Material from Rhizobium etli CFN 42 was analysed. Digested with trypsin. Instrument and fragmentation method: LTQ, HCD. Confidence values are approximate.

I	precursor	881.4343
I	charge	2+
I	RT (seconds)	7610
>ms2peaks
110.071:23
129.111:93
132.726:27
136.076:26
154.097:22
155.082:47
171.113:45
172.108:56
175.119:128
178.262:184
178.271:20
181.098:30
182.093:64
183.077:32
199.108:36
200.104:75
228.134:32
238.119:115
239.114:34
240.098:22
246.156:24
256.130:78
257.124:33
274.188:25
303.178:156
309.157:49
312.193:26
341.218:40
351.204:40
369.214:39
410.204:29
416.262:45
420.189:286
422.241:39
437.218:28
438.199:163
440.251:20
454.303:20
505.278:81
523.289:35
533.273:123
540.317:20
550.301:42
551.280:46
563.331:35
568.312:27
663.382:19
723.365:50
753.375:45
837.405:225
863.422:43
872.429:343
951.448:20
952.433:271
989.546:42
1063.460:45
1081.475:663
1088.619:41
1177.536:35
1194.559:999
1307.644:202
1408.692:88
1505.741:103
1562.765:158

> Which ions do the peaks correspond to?
- y10, 1194.56
- y9, 1081.48
- precursor-18^2, 872.43
- y8, 952.43
- y7, 837.41
- y11, 1307.64
- b5-17, 438.20
- y14, 1562.77
- y3, 303.18
- y1, 175.12
- internal GPT-18, 238.12
- y13, 1505.74
- y12, 1408.69
- internal GPT, 256.13
- b2, 200.10
- b2-18, 182.09
- a2, 172.11
- y6, 723.37
- internal GP, 155.08
- b6-17, 551.28
- internal IG, 171.11
- y13^2, 753.38
- y9-18, 1063.46
- y4, 416.26
- b6-18, 550.30
- internal GPTI, 369.21
- internal PT, 199.11
- y5, 563.33
- y10-17, 1177.54
- b3-18, 239.11
- b3, 257.12
- b2-17, 183.08
- internal PT-18, 181.10
- b5-18, 437.22
- b6, 568.31
- internal PTI, 312.19
- y2, 246.16
- b3-17, 240.10
- a6, 540.32
- b7-18, 663.38

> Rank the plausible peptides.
{"QAGPTIIEDNC(+57.02)FIGAR": "confident, 99%"}

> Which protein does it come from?
2,3,4,5-tetrahydropyridine-2,6-dicarboxylate N-succinyltransferase (dapD, Q2KD46), residues 179 to 194.